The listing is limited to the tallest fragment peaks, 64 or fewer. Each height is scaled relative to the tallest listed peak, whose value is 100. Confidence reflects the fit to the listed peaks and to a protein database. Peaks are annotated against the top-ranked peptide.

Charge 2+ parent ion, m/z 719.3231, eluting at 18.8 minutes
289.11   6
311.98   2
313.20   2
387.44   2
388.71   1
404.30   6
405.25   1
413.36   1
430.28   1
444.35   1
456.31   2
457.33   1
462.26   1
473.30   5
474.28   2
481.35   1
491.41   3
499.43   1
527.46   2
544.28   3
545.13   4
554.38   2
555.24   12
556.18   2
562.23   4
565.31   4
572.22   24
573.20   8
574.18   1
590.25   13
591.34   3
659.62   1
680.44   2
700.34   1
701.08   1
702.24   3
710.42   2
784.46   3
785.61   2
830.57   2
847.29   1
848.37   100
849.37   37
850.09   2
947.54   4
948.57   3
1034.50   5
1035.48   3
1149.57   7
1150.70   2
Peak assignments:
- y5, 565.31
- y8, 848.37
- y9, 947.54
- y10, 1034.50
- y11, 1149.57
- b2, 289.11
- b3, 404.30
- b5, 590.25
- b4-H2O, 473.30
- b5-H2O, 572.22
- a5, 562.23
- precursor-H2O(2+), 710.42
- b3 isotope, 405.25
- b4-H2O isotope, 474.28
- b5 isotope, 591.34
- y8 isotope, 849.37
- y9 isotope, 948.57
- y10 isotope, 1035.48
- y11 isotope, 1150.70
Candidate: C[+57.0215]QDSVPADSIM[+15.9949]AK
P(correct): 99%
Mods: carbamidomethylation on C1 and oxidation on M11 | Molecular formula: C57H96N16O23S2 | Theoretical neutral mass: 1436.6276 Da | Precursor mass error: +2.8 ppm | Explained intensity: 76% | Cleavages seen: 5 of 12 | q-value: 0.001 | From protein: Secreted protein (SLIV_36430, A0ABN4ELR6) | Position in protein: 207-219 | Observed mass: 1436.632 Da | Order not shown by the fragments: C1-Q2, P6-D8, S9-K13

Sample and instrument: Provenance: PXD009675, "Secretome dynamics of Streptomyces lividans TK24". The specimen is from Streptomyces lividans TK24. Recorded for this sample: strain: TK24; material: culture supernatant (secretome); medium: minimal medium; time: late-log exponential phase; method: in-solution digestion. Proteolytic enzyme: trypsin. Fragmentation | CID. Fragments were measured at unit resolution, so match them within 0.5 m/z.